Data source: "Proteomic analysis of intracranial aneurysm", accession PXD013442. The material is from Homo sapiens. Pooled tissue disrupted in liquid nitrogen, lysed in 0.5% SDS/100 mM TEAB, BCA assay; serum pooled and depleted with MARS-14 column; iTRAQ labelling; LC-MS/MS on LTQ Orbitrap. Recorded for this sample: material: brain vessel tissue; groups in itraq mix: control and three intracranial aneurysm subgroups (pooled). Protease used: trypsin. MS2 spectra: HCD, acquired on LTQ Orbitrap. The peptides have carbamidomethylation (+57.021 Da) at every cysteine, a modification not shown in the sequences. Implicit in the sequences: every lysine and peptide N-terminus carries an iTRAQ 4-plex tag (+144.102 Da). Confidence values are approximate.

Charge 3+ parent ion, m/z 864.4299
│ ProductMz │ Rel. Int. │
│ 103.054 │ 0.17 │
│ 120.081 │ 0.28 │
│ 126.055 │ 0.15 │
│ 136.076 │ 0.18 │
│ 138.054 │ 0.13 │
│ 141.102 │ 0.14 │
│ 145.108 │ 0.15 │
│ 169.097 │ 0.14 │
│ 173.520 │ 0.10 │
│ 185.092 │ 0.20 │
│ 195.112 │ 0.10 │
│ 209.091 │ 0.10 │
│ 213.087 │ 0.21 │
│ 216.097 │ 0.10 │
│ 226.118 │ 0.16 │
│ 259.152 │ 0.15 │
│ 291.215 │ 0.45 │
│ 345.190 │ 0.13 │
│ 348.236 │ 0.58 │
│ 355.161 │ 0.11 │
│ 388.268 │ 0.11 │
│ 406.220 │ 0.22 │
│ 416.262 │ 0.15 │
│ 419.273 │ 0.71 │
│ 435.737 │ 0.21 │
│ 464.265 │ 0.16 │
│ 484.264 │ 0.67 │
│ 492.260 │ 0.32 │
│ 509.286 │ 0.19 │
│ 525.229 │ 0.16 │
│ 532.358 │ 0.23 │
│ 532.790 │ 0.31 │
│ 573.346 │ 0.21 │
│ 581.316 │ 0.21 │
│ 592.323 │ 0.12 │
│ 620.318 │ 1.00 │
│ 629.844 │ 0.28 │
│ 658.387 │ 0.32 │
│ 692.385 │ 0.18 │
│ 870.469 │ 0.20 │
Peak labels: {"y3 +QLR": 416.262, "y5 +LE": 658.387, "y7 +PD": 870.469, "y7 2+": 435.737, "y8 2+ +P": 484.264, "y9 2+ +P": 532.790, "y10 2+ +P": 581.316, "y11 2+ +P": 629.844, "b2 +EA": 345.190, "b3 +F": 492.260, "b4 +Q": 620.318, "a3": 464.265, "a4": 592.323, "internal-PD-CO": 185.092, "internal-PP": 195.112, "internal-PD": 213.087, "internal-QP": 226.118, "internal-PQE": 355.161, "immonium F": 120.081, "intact tag": 145.108}
Proposed peptides:
1) EAFQPQEPDFPPPPPDLEQLR, confident
Modifications: only the fixed ones
Error: -5.7 ppm
Explained intensity: 55%
Backbone bonds with an ion: 10 of 20
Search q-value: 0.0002
Taxon: Homo sapiens